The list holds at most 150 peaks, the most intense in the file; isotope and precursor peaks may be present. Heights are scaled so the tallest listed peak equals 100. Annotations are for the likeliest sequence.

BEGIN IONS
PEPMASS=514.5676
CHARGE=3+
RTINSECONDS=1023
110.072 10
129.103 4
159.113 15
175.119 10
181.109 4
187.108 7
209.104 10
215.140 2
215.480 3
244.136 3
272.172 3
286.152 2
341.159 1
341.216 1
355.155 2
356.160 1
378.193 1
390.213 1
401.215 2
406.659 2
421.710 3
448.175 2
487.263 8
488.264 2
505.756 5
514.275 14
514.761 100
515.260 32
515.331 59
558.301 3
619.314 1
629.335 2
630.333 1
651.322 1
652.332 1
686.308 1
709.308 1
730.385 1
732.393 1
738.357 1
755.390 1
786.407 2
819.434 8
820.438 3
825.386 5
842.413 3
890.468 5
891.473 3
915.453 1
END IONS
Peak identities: 110.072 [H immonium]; 175.119 [y1]; 244.136 [y4^2]; 355.155 [b6^2]; 390.213 [y3]; 406.659 [b7^2]; 448.175 [b8-H2O^2]; 487.263 [y4]; 488.264 [y4 iso1]; 558.301 [y5]; 629.335 [y6]; 709.308 [b6]; 730.385 [y7]
What it could be: {"RNHDGECTAAPTNR": "99%"}
Modifications: none | Chemical formula: C59H96N24O23S | Monoisotopic mass: 1540.6801 Da | Intensity explained: 13% | Bonds covered: 7 of 13 | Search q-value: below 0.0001 | Precursor neutral mass: 1540.681 Da | Residues the ladder does not order: R1-E6, T12-N13

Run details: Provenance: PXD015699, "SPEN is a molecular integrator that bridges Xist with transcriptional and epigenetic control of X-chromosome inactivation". The analysed material came from Mus musculus. Sample details: material: nuclear extract; extract: GFP-trap immunoprecipitate. The enzyme used for digestion was trypsin. Instrument: Q Exactive HF-X (fragmentation by HCD).